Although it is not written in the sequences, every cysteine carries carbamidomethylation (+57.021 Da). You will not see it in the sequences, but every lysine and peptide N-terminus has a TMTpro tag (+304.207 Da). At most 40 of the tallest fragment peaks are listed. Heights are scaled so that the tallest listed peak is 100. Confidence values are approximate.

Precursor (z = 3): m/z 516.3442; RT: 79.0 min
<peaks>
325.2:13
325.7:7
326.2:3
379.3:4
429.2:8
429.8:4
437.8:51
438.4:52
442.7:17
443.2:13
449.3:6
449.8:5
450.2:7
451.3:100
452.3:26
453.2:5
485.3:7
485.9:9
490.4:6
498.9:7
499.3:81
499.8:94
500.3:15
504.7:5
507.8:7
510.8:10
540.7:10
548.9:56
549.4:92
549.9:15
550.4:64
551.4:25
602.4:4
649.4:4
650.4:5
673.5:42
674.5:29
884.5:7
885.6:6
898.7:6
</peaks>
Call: LIAAPNLVK (99%)
Mods: only the fixed ones
Theoretical neutral mass: 1546.0103 Da
Error: +0.3 ppm
Backbone bonds with an ion: 5 of 8
Observed mass: 1546.011 Da
Residues the ladder does not order: L1-A3, P5-N6
Fragment matches: y1 = 451.3, b7^2 = 499.8, b8^2 = 548.9, y5^2 = 437.8, b4 = 673.5, y1+i = 452.3, b6^2 = 442.7, b6 = 884.5, b7-H2O^2 = 490.4, b3 = 602.4

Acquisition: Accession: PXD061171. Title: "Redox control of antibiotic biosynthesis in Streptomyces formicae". Sample: Streptomyces formicae. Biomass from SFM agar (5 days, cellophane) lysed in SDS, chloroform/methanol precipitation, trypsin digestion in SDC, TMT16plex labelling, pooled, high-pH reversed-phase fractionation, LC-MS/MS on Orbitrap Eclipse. The peptides come from proteins digested with trypsin. The instrument was Orbitrap Eclipse, and the fragmentation method was CID. MS2 resolution: low (0.5 m/z tolerance).